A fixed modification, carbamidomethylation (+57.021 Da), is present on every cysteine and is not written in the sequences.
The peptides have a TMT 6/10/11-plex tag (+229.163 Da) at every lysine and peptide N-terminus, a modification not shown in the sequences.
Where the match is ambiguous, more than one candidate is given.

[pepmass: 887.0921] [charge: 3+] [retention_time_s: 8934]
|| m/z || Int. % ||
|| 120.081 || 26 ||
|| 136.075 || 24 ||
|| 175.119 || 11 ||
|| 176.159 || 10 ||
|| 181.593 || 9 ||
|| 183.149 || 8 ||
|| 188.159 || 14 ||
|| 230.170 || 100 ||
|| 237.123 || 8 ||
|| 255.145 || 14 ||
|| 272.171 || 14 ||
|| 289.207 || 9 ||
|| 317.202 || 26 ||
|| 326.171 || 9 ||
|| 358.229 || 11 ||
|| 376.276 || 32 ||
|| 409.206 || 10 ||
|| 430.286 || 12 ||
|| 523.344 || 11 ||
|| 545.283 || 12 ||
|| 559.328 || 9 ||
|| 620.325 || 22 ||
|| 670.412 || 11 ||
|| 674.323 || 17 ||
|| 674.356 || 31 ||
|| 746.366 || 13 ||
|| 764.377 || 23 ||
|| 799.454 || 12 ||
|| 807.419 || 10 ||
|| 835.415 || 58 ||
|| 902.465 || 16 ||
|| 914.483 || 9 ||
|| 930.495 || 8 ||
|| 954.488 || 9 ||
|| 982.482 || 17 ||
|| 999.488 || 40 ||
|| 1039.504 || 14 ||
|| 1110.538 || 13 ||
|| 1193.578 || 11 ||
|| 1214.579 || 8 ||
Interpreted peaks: 175.119 = y(1)+ +R, 272.171 = y(2)+ +P, 545.283 = y(4)+ +SW, 674.323 = y(5)+ +E, 999.488 = y(8)+ +PLD, 1214.579 = y(10)+ +SQ, 358.229 = b(1)+ +Q, 620.325 = b(3)+ +FD, 764.377 = b(5)+ +GS, 835.415 = b(6)+ +A, 982.482 = b(7)+ +F, 1039.504 = b(8)+ +G, 1110.538 = b(9)+ +A, 255.145 = y(2)-NH3+, 746.366 = b(5)-H2O+, 1193.578 = b(10)-H2O+, 807.419 = a(6)+, 954.488 = a(7)+, 326.171 = int(PLD), 120.081 = Imm-F, 136.075 = Imm-Y, 230.170 = cleaved tag
What it could be:
* QFDGSAFGATYASQPLDESWPR: 99%
PTMs: only the fixed ones
Chemical formula: C117[13C]4H172N29[15N]O38
Explained intensity: 66%
Backbone bonds with an ion: 13 of 21
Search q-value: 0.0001
Measured neutral mass: 2658.254 Da
Looks chimeric with: SIEDLDENQLKDEFFK/3 at m/z 886.48, with 376.276 = y(1)+, 430.286 = b(2)+, 523.344 = y(2)+, 559.328 = b(3)+, 670.412 = y(3)+, 674.356 = b(4)+, 799.454 = y(4)+, 902.465 = b(6)+, 914.483 = y(5)+

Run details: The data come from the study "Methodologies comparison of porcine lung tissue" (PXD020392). Sample species: Sus scrofa domesticus. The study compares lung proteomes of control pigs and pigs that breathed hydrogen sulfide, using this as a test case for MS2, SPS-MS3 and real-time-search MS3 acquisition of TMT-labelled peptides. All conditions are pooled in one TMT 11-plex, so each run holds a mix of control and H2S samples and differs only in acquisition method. The sample: material: lung tissue; tmt mix: control and hydrogen sulfide inhalation lung samples; fraction: fraction 4. Protease used: trypsin. Peptides were fragmented with HCD and the spectra were recorded on Orbitrap Fusion Lumos.